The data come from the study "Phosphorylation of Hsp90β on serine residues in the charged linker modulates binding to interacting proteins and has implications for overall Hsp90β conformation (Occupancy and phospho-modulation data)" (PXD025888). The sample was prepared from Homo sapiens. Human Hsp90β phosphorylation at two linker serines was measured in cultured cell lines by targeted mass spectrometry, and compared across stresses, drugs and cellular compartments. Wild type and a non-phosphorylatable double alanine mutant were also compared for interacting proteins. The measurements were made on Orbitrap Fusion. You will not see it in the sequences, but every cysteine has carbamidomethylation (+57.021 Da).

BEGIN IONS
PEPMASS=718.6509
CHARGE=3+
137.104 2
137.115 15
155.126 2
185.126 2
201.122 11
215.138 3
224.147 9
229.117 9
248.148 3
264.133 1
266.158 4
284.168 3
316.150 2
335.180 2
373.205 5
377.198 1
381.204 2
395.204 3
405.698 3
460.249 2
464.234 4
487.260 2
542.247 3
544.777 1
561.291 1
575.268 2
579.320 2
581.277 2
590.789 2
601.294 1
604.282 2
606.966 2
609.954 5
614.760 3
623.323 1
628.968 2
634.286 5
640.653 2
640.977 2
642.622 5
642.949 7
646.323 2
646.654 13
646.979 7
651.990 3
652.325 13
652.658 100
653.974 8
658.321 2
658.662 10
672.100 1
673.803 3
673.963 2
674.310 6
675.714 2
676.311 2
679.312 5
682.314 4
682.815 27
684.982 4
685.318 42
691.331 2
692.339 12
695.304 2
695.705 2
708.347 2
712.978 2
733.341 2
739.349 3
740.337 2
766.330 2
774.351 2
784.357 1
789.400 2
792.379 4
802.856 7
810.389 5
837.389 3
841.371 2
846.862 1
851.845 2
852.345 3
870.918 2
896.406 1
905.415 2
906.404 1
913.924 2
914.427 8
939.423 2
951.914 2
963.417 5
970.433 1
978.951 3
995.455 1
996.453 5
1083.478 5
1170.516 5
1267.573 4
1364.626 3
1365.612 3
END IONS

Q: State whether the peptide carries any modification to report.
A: Yes; a heavy SILAC label on K4, phosphorylation on S7, a heavy SILAC label on R16 and a heavy SILAC label on K19.

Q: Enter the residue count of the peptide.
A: Number of residues: 19.

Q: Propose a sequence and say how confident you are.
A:
- VESK[Label:13C(6)15N(2)]GNS[Phospho]PPSSGEACR[Label:13C(6)15N(4)]EEK[Label:13C(6)15N(2)]	very strong

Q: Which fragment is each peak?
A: [(137.115, "y1-H2O"), (155.126, "y1"), (201.122, "a2"), (229.117, "b2"), (266.158, "y2-H2O"), (284.168, "y2"), (316.150, "b3"), (395.204, "y3-H2O"), (405.698, "y6++"), (542.247, "y9++"), (579.320, "y4"), (623.323, "b6"), (634.286, "y11++"), (642.622, "y17+++"), (642.949, "y17+++ M+1"), (673.803, "y12-H2O++"), (674.310, "y12-NH3++"), (682.815, "y12++"), (692.339, "b7-H3PO4"), (712.978, "prec-NH3+++"), (739.349, "y5"), (774.351, "y14-H3PO4++"), (789.400, "b8-H3PO4"), (792.379, "y6-H2O"), (802.856, "y15-H3PO4++"), (810.389, "y6"), (851.845, "y15++"), (852.345, "y15++ M+1"), (870.918, "y16-H3PO4++"), (914.427, "y17-H3PO4++"), (939.423, "y7"), (963.417, "y17++"), (978.951, "y18-H3PO4++"), (996.453, "y8"), (1083.478, "y9"), (1170.516, "y10"), (1267.573, "y11"), (1364.626, "y12"), (1365.612, "y12 M+1")]